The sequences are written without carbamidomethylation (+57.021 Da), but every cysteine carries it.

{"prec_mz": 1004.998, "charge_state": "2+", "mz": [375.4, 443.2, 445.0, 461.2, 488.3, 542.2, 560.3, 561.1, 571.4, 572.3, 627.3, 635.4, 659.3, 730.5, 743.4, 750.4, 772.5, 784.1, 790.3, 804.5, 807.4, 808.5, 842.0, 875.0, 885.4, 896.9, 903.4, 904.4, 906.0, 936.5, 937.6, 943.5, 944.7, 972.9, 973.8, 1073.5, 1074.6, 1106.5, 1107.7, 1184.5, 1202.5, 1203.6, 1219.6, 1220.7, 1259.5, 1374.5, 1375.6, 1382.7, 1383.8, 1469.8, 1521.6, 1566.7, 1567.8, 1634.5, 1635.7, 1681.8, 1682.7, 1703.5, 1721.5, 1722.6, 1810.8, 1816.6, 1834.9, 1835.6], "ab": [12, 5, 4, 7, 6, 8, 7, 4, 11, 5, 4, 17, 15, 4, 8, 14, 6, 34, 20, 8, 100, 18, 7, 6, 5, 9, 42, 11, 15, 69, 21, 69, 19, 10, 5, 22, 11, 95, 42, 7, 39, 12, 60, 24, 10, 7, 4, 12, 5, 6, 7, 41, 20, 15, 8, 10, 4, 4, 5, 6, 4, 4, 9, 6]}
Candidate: VVEDPSYIVAEGDM[Oxidation]LSIR [high]
Monoisotopic mass: 2007.9823 Da; Intensity explained: 77%; Residues whose order the peaks leave open: V9-A10, S16-I17
Interpreted peaks: y7 at 807.4; y10 at 1106.5; y8 at 936.5; y11 at 1219.6; y10 M+1 at 1107.7; b8 at 903.4; y14 at 1566.7; b11 at 1202.5; y14++ at 784.1; y11 M+1 at 1220.7; b10 at 1073.5; y8 M+1 at 937.6; b7 at 790.3; y14 M+1 at 1567.8; y7 M+1 at 808.5; y5 at 635.4; y16++ at 906.0; y6 at 750.4; y3 at 375.4; b11 M+1 at 1203.6; y12 at 1382.7; b10 M+1 at 1074.6; b8 M+1 at 904.4; b12 at 1259.5; y15 at 1681.8; y16-H2O++ at 896.9; b17 at 1834.9; b13 at 1374.5; b11-H2O at 1184.5; b14 at 1521.6; y4 at 488.3; y13 at 1469.8; b8-H2O at 885.4; b4 at 443.2; y12 M+1 at 1383.8; b13 M+1 at 1375.6; y16 at 1810.8; y15 M+1 at 1682.7; b6 at 627.3

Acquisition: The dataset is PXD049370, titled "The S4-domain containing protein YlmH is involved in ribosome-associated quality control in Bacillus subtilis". Source species: Bacillus subtilis subsp. subtilis str. 168. The sample: strain: 168; material: cells; medium: LB; extract: anti-FLAG affinity pull-down, in-gel tryptic digest. Proteolysis: trypsin. Instrument of acquisition: Q Exactive Plus. Expect fragment mass errors of up to 0.5 m/z.